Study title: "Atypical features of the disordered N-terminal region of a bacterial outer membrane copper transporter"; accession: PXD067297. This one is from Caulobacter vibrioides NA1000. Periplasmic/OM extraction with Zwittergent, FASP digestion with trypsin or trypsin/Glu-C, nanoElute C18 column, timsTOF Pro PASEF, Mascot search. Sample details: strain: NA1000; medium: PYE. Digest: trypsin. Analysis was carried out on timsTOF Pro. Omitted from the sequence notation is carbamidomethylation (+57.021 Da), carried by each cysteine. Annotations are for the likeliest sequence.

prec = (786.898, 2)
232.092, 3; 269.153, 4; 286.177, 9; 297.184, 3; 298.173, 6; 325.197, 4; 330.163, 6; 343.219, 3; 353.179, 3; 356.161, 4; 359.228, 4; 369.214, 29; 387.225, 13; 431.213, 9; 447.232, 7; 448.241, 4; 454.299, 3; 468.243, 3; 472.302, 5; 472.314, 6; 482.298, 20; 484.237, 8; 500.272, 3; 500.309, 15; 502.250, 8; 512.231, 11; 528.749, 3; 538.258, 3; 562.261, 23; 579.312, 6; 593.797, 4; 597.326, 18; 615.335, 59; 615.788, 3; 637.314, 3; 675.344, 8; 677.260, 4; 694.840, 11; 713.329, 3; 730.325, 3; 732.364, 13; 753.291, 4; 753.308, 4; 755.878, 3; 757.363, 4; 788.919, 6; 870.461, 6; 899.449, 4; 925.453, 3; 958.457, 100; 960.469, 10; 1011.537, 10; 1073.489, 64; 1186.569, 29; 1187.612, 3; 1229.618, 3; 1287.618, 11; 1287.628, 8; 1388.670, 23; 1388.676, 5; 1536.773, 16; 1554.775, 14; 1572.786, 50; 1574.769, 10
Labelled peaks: {"447.23": "y4", "562.26": "y5 +N[Deamidated]", "675.34": "y6 +L", "732.36": "y7 +G", "431.21": "y8++ +E", "958.46": "y9 +P", "1073.49": "y10 +D", "1186.57": "y11 +L", "593.80": "y11++", "1287.62": "y12 +T", "1388.67": "y13 +T", "694.84": "y13++", "286.18": "b3 +ALT", "387.23": "b4 +T", "500.31": "b5 +L", "615.34": "b6 +D", "1011.54": "b10", "369.21": "b4-H2O", "482.30": "b5-H2O", "597.33": "b6-H2O", "359.23": "a4", "472.31": "a5", "1572.79": "parent"}
Sequence: ALTTLDPEGLN[Deamidated]GTNR (confident, 98%)
PTMs: deamidation on N11 | Elemental formula: C65H109N19O26 | Monoisotopic mass: 1571.7791 Da | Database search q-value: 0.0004 | Protein match: N-acetyl-gamma-glutamyl-phosphate reductase (argC, B8H555) | Protein's organism: Caulobacter vibrioides | Neutral mass: 1571.781 Da